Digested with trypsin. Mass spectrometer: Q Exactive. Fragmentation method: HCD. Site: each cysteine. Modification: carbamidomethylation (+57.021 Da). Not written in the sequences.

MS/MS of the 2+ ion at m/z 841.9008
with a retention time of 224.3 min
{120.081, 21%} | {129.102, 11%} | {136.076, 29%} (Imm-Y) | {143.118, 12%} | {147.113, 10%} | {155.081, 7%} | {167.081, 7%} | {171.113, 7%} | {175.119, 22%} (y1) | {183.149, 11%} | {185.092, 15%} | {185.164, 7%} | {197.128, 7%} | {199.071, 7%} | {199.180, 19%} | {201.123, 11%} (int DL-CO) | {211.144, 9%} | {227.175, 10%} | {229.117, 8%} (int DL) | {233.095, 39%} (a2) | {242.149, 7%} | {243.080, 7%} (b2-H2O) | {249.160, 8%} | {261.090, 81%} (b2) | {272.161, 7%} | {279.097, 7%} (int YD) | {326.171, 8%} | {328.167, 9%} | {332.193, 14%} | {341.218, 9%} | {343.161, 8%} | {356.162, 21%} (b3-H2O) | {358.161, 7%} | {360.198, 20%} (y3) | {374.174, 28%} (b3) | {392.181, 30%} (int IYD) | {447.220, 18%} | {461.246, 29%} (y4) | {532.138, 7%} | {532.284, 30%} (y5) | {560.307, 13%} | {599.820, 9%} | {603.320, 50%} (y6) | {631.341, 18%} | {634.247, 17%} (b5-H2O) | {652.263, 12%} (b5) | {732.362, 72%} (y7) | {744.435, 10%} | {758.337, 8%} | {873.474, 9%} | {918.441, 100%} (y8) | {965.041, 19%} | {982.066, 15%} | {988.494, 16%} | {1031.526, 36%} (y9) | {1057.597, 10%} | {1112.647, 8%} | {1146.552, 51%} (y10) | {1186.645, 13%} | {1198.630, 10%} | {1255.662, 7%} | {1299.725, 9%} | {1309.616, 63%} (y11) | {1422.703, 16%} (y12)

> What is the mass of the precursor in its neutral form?
The neutral mass is 1681.787 Da, from (m/z − 1.00728) × 2.

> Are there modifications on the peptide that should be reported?
No, none.

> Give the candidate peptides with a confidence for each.
EMIYDLWEAATGQR, probability 90%

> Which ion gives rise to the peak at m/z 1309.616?
Peak m/z 1309.616 -> y11: the last 11 residues (YDLWEAATGQR), charge 1+.

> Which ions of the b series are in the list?
b2, b3 and b5.

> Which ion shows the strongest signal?
Peak m/z 918.441 -> y8: the last 8 residues (WEAATGQR), charge 1+.

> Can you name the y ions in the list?
y1, y3, y4, y5, y6, y7, y8, y9, y10, y11 and y12.